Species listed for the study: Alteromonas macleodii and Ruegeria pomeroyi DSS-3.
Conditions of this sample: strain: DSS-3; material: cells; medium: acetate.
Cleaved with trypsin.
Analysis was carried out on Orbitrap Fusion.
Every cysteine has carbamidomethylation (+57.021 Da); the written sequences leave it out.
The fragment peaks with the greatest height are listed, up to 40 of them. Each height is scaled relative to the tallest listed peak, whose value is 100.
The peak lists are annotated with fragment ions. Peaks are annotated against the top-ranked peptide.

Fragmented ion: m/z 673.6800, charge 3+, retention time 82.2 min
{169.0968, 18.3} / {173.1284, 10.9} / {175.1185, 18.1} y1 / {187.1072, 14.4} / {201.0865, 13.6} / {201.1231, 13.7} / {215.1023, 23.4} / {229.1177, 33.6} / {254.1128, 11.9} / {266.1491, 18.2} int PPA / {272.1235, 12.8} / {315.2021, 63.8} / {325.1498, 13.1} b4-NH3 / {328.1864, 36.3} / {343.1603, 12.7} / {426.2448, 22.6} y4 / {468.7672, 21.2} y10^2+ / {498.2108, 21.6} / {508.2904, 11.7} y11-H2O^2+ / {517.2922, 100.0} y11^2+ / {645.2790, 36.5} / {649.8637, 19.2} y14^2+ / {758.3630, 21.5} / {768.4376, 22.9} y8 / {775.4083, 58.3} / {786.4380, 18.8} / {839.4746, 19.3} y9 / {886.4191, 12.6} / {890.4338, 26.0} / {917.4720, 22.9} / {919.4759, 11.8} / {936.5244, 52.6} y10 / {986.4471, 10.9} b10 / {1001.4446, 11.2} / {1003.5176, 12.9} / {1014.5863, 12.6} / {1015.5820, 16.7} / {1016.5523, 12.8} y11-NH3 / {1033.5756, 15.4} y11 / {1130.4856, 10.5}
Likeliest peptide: AGVNDYTPPAPPAGTALPGPR (confidence 0.90)
Modified residues: none | Mass error: -2.0 ppm | Bonds covered: 7 of 20 | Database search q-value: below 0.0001 | Protein: Cytochrome c-type biogenesis protein CycH (cycH, Q5LQY3) | Position in protein: 303-323 | Observed mass: 2018.018 Da
Likely also present: VDEDQLFYCR/2 at m/z 672.80, with b2 215.1023, y3 498.2108, y4 645.2790, y5 758.3630, y6 886.4191, y7 1001.4446, y8 1130.4856